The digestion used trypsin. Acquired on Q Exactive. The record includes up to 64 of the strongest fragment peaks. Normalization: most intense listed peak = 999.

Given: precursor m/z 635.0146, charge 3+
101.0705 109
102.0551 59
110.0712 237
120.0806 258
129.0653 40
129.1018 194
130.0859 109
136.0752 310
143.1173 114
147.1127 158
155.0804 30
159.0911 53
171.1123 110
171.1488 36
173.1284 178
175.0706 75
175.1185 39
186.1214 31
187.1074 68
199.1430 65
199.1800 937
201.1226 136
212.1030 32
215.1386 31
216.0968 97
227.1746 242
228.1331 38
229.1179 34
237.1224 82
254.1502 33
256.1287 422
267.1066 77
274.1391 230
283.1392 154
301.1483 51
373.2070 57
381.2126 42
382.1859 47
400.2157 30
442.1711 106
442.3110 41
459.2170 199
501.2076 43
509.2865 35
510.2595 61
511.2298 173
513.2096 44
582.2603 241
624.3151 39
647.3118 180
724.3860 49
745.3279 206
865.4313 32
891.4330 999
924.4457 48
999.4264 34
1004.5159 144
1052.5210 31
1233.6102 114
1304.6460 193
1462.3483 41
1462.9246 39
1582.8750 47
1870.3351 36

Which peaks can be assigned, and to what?
891.4330 [y7]; 199.1800 [a2]; 256.1287 [internal-SSV-H2O]; 136.0752 [Y immonium]; 120.0806 [F immonium]; 227.1746 [b2]; 110.0712 [H immonium]; 274.1391 [internal-SSV]; 745.3279 [internal-PFHEAY]; 129.1018 [y1-H2O]; 1304.6460 [y11]; 647.3118 [y5]; 173.1284 [internal-IS-CO]; 511.2298 [internal-PFHE]; 147.1127 [y1]; 283.1392 [internal-ATQ-H2O]; 1004.5159 [y8]; 201.1226 [internal-IS]; 1233.6102 [y10]; 143.1173 [internal-VA-CO]; 171.1123 [internal-VA]; 130.0859 [y1-NH3]; 101.0705 [Q immonium]; 267.1066 [internal-HE]; 175.0706 [internal-SS]; 187.1074 [internal-SV]; 199.1430 [internal-VV]; 510.2595 [y4]; 102.0551 [E immonium]; 373.2070 [internal-SSVV]; 301.1483 [internal-ATQ]; 382.1859 [internal-PFH]; 501.2076 [internal-HEAY]; 381.2126 [y3]; 171.1488 [internal-VV-CO]; 400.2157 [internal-VATQ]

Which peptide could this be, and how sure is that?
1. IISSVVATQIPFHEAYK - very high, 99%

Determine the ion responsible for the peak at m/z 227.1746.
m/z 227.1746 is b2: the first 2 residues (II), charge 1+.

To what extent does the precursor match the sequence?
m/z (calc) = 635.0156; error = -1.6 ppm.

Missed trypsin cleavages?
Missed sites: 0.